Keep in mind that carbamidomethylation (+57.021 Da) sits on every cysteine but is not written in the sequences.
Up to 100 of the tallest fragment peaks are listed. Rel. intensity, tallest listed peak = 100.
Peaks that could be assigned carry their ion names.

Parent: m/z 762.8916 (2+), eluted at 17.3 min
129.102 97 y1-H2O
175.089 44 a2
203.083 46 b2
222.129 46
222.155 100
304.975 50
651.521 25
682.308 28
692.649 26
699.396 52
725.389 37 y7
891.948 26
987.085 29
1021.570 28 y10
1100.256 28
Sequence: AMVDSPAKPASHSVK (0.60)

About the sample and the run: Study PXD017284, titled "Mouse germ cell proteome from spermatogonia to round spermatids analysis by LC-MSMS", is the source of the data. The sample material stems from Mus musculus. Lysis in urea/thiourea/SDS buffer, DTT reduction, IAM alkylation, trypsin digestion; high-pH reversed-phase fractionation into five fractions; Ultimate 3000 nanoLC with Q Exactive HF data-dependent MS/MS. Sample conditions: material: male germ cells; fraction: fraction 2. Peptides were produced with trypsin as the protease. Spectra from Q Exactive HF, fragmentation method HCD.